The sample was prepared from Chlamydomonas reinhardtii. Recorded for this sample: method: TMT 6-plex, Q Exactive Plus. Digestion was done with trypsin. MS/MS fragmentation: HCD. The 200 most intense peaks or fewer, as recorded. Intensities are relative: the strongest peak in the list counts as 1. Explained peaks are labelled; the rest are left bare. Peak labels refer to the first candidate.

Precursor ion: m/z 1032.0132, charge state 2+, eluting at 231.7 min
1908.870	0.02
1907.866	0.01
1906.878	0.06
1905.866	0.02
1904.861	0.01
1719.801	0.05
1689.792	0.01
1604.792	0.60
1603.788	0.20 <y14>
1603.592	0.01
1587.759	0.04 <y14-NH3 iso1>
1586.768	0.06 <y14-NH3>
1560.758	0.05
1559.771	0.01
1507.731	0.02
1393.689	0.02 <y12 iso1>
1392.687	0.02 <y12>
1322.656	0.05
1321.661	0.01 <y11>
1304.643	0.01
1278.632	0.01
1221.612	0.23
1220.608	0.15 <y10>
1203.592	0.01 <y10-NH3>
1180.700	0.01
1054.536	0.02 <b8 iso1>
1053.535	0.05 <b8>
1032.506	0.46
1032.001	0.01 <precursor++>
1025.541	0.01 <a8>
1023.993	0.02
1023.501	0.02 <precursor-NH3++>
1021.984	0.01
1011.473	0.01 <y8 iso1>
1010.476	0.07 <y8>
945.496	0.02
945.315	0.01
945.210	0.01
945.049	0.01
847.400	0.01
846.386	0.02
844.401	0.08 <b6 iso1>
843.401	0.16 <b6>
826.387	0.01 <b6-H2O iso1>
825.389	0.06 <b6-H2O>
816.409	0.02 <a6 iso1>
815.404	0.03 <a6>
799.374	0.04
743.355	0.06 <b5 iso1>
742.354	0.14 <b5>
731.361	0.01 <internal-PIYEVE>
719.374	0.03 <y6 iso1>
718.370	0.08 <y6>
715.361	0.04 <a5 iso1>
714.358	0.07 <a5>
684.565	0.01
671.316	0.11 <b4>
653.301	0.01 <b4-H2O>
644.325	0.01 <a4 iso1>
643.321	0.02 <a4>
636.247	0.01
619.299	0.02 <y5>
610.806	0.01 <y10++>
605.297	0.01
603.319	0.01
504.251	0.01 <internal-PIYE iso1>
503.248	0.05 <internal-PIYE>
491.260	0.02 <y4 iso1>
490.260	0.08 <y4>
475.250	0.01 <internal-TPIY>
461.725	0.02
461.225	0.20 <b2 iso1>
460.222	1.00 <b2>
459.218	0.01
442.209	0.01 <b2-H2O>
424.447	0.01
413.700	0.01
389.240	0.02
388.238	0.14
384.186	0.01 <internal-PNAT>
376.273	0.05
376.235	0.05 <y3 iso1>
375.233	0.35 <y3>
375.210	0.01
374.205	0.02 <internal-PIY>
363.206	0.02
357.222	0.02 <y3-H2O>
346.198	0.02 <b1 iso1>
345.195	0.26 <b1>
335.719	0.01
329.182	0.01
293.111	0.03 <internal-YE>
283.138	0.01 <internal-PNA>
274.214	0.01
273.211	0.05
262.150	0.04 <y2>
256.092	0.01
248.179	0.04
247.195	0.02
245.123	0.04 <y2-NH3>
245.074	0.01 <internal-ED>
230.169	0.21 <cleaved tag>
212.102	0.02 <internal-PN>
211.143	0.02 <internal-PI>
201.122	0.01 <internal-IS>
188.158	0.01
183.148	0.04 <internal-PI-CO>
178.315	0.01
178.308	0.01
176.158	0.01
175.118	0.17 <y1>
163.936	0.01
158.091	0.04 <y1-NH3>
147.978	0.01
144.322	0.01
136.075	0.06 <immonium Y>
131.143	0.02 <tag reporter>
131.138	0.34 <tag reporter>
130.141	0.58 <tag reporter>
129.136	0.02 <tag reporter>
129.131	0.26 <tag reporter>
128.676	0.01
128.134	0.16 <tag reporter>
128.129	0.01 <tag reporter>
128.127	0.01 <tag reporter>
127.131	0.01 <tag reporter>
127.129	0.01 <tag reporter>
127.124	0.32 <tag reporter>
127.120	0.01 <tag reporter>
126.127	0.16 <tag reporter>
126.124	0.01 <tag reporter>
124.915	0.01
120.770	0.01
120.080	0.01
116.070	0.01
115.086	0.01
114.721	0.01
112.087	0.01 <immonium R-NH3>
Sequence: (+229.16)-DDPNATPIYEVEDISR (0.99)
PTMs: a TMT 6/10/11-plex tag on the N-terminus
Precursor mass error: +2.9 ppm
Intensity explained: 73%
Bond coverage: 12 of 15
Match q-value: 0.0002
Residues the ladder does not order: P3-N4, P7-I8, Y9-E10